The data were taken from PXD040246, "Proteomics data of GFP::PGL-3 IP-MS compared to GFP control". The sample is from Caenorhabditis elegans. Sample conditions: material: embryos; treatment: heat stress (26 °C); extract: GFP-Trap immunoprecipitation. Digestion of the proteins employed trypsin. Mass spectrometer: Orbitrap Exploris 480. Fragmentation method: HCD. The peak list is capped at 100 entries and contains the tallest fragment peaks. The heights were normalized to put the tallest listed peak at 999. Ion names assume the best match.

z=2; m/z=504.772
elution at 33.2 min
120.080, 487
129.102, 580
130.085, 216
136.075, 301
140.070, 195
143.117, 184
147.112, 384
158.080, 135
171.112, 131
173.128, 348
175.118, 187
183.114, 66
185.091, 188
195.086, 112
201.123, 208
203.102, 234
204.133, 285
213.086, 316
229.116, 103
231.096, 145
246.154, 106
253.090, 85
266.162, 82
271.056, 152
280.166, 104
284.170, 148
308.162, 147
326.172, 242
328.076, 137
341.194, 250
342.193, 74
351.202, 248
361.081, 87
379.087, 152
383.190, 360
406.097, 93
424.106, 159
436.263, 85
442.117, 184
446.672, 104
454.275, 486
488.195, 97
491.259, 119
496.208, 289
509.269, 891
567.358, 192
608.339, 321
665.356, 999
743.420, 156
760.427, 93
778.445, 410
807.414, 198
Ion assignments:
mz,ion
120.080,imm. F
129.102,y1-H2O
130.085,y1-NH3
143.117,int(LG-CO)
147.112,y1
171.112,int(LG)
203.102,a2
204.133,y2
213.086,b2-H2O
231.096,b2
326.172,b3-H2O
351.202,y3
383.190,b4-H2O
491.259,y5-H2O
509.269,y5
608.339,y6
665.356,y7
760.427,y8-H2O
778.445,y8
Matches:
1. ETLGVGTFGK (0.99)
Theoretical neutral mass: 1007.5288 Da
Bond coverage: 7 of 9
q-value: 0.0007
Source protein: 5'-AMP-activated protein kinase catalytic subunit alpha-2 (aak-2, Q95ZQ4)
Location: 91-100
Species: Caenorhabditis elegans
Order taken from the database: E1-T2, G6-T7